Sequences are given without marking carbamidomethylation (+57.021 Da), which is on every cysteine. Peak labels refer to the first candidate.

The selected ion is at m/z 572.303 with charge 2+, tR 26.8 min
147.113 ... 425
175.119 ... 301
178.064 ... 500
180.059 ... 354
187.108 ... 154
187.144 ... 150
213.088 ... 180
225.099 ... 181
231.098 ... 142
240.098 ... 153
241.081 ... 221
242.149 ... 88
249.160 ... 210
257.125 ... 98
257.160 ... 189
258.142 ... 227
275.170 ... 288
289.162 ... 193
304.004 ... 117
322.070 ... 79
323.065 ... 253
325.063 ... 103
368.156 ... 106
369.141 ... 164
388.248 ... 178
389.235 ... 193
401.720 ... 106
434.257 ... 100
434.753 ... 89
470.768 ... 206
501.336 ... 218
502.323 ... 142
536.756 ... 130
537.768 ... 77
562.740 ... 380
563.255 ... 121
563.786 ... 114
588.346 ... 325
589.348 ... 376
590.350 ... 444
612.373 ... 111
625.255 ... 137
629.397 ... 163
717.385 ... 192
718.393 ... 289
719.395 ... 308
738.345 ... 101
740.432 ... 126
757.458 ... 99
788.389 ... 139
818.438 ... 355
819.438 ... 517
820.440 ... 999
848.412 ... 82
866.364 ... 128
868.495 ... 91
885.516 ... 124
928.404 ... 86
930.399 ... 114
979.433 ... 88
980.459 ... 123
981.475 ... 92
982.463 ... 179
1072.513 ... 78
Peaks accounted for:
  147.113 y1 +K
  275.170 y2 +Q
  388.248 y3 +L
  501.336 y4 +L
  629.397 y5 +Q
  757.458 y6 +Q
  885.516 y7 +Q
  257.160 y2-H2O
  258.142 y2-NH3
  612.373 y5-NH3
  740.432 y6-NH3
  868.495 y7-NH3
  434.753 y7-NH3++
  241.081 b2-H2O
  369.141 b3-H2O
  625.255 b5-H2O
  738.345 b6-H2O
  980.459 b8-NH3
  231.098 a2
  563.786 precursor-NH3++
Candidate sequences:
* EEQQQLLQK (prob. 0.99)
Modifications: none
Monoisotopic mass: 1142.5932 Da
Share of listed intensity explained: 26%
Cleavages seen: 7 of 8
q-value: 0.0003
Protein match: General transcription and DNA repair factor IIH helicase/translocase subunit XPB (ERCC3, Q1RMT1)
Location: 707-715
Species: Bos taurus

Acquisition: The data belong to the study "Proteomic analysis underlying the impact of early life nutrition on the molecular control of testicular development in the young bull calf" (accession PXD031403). Sample source (organism): Bos taurus. Sample conditions: material: testes parenchyma. Protease used: trypsin. Data were collected with HCD fragmentation on Q Exactive.